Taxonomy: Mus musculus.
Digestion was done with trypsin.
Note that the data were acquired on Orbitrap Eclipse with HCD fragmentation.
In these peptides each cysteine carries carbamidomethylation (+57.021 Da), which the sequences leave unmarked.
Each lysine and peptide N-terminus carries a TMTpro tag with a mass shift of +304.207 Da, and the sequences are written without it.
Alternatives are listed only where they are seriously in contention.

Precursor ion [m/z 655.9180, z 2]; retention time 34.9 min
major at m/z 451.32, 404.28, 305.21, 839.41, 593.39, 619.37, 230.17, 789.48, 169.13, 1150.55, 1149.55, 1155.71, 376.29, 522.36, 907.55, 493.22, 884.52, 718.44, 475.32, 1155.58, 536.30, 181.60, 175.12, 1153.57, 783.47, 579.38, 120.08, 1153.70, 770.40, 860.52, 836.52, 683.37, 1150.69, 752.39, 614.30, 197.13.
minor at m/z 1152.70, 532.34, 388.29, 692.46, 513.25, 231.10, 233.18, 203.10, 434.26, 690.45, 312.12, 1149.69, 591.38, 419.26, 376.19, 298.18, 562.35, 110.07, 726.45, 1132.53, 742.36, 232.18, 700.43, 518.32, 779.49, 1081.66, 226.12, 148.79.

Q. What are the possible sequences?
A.
1) VAGSVAAK, very strong

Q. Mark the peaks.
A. 451.32 y1, 404.28 b1, 305.21 tag ion, 593.39 y3, 619.37 b4, 789.48 b6, 376.29 a1, 522.36 y2, 907.55 y7, 718.44 b5, 475.32 b2, 860.52 b7, 836.52 y6, 532.34 b3, 692.46 y4, 690.45 a5, 591.38 a4, 700.43 b5-H2O, 779.49 y5

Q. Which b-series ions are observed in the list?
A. b1, b2, b3, b4, b5, b6 and b7.

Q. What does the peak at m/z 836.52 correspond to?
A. For m/z 836.52, the assignment is y6: the last 6 residues (GSVAAK), charge 1+.